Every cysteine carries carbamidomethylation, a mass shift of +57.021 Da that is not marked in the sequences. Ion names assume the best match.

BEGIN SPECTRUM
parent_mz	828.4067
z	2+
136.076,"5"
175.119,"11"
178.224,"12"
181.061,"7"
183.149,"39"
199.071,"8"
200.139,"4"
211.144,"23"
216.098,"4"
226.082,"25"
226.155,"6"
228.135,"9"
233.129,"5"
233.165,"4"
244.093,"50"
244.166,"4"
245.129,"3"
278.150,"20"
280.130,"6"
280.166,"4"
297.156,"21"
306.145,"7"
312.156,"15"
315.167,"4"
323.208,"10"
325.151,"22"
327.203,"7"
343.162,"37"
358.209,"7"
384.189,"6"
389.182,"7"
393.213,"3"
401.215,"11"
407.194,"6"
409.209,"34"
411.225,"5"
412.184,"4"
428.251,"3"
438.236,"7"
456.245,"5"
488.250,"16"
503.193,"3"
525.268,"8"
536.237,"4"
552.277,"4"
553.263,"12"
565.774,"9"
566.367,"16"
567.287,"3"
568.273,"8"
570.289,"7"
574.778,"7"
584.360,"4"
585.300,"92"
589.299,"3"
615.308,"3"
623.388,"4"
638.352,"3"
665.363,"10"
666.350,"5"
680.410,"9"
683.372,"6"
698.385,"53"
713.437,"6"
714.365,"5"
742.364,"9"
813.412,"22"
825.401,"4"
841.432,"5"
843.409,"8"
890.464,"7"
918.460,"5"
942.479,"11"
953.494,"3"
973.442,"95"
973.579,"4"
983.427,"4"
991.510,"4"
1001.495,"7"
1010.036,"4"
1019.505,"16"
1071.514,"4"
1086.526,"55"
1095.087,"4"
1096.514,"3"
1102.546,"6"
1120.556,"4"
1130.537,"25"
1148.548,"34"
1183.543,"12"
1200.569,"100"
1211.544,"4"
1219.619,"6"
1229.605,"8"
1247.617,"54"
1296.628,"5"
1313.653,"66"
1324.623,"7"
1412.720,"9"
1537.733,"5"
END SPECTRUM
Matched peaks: 175.119 (y1); 401.215 (y3); 488.250 (y4); 585.300 (y5); 698.385 (y6); 813.412 (y7); 973.442 (y8); 1086.526 (y9); 1200.569 (y10); 1313.653 (y11); 1412.720 (y12); 244.093 (b2); 343.162 (b3); 456.245 (b4); 570.289 (b5); 683.372 (b6); 843.409 (b7); 1071.514 (b9); 384.189 (y3-NH3); 567.287 (y5-H2O); 568.273 (y5-NH3); 1183.543 (y10-NH3); 1296.628 (y11-NH3); 226.082 (b2-H2O); 325.151 (b3-H2O); 438.236 (b4-H2O); 552.277 (b5-H2O); 553.263 (b5-NH3); 665.363 (b6-H2O); 666.350 (b6-NH3); 825.401 (b7-H2O); 216.098 (a2); 315.167 (a3); 428.251 (a4); 183.149 (int IP-CO); 200.139 (int LN-CO); 211.144 (int IP); 228.135 (int LN); 327.203 (int NVL); 503.193 (int NICD)
Peptide: ENVLNICDIPSPER, probability 0.99
Explained intensity: 62%
Observed mass: 1654.799 Da

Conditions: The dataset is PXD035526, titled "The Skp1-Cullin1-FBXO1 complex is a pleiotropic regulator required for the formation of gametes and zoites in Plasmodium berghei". Taxonomy: Plasmodium berghei anka. Formaldehyde-fixed parasites lysed in RIPA, anti-HA magnetic bead immunoprecipitation, on-bead urea reduction/alkylation and trypsin digestion, C18 desalting; nanoLC-ESI-MS/MS DDA on Q Exactive Plus or Orbitrap Fusion Lumos, 90 min C18 gradient. Recorded for this sample: strain: ANKA; extract: anti-HA co-immunoprecipitation.